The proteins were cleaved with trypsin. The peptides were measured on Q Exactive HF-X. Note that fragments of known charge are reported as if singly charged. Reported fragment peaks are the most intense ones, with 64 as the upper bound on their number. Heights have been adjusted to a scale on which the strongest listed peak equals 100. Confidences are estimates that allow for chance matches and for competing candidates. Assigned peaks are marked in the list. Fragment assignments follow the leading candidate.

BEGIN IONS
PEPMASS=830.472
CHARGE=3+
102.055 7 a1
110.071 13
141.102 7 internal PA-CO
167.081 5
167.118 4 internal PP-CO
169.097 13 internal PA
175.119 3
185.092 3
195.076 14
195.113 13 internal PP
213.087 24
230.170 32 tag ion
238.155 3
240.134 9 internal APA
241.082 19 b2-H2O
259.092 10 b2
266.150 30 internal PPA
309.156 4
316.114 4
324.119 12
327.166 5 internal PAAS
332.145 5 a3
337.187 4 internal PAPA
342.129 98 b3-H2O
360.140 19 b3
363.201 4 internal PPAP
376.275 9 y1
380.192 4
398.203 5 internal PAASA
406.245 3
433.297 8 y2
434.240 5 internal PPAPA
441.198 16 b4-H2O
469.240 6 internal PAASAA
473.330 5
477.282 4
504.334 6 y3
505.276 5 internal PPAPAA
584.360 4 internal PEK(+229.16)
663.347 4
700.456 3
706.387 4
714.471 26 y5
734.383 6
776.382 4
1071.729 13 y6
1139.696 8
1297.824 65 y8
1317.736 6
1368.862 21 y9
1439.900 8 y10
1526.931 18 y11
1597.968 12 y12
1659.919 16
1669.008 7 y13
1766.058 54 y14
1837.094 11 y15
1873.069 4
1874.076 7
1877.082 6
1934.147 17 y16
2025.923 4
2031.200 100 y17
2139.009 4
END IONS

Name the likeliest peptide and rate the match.
(+42.01)-SETVPPAPAASAAPEK(+229.16)PLAGK(+229.16)
Certainty: 99%

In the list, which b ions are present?
b2 and b3.

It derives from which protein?
Histone H1.1 (H1-1, Q02539), residues 2 to 22.